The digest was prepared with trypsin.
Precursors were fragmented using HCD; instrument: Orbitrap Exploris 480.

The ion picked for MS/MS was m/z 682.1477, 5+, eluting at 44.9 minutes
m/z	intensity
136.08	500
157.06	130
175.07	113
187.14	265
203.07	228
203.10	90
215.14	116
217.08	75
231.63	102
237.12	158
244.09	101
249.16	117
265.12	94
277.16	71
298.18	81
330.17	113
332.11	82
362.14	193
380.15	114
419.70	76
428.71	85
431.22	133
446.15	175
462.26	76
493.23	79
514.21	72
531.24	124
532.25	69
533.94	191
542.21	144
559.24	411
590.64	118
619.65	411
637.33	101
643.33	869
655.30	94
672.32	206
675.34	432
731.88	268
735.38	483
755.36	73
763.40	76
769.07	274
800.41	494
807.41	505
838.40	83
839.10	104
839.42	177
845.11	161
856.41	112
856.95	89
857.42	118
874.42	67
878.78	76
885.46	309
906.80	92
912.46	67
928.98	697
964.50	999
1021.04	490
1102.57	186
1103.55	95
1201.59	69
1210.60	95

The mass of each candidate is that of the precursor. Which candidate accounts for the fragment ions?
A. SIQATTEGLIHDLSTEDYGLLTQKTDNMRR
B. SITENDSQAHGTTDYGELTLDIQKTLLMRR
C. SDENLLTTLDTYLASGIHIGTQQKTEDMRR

(C)

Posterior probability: 99%
Identified fragments: y17++ 964.50 | y17+++ 643.33 | y16++ 928.98 | y21+++ 807.41 | immonium Y 136.08 | y13++ 800.41 | y18++ 1021.04 | y19+++ 735.38 | y11++ 675.34 | b5+ 559.24 | y16+++ 619.65 | y15++ 885.46 | y20+++ 769.07 | y12++ 731.88 | int LT-CO 187.14 | b2+ 203.07 | b6+ 672.32 | int DTY-H2O 362.14 | y13+++ 533.94 | y19++ 1102.57 | b4+ 446.15 | y22+++ 845.11 | int TY-CO 237.12 | b5-NH3+ 542.21 | int TTLD 431.22 | a5+ 531.24 | y15+++ 590.64 | int YL-CO 249.16 | int LT 215.14 | int DTY 380.15 | a2+ 175.07 | int TLD 330.17 | b8-H2O+ 856.41 | y3++ 231.63 | int EN 244.09 | y21++ 1210.60 | b6-NH3+ 655.30 | int TY 265.12 | int TT 203.10 | y14++ 856.95 | b3+ 332.11 | int LDTY 493.23 | y3+ 462.26 | y23+++ 878.78 | int DT 217.08 | b7-H2O+ 755.36 | int YL 277.16 | y21-H2O++ 1201.59 | b8+ 874.42 | y24+++ 912.46